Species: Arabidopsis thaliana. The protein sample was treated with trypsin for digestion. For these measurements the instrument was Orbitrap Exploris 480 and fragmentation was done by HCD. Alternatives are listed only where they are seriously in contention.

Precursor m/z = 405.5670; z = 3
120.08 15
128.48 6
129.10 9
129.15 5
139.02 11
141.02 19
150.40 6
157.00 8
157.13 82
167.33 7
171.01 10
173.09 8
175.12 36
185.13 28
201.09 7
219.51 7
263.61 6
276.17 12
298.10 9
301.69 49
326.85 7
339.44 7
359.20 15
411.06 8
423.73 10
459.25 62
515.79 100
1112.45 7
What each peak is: 515.79 is y9²⁺; 157.13 is a2; 459.25 is y8²⁺; 301.69 is y5²⁺; 175.12 is y1; 185.13 is b2; 359.20 is y6²⁺; 423.73 is y7²⁺; 173.09 is internal-AE-CO; 201.09 is internal-AE
Match: ALLAEDASLRR, probability 99%
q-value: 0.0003
Order taken from the database: A1-L2, A7-R10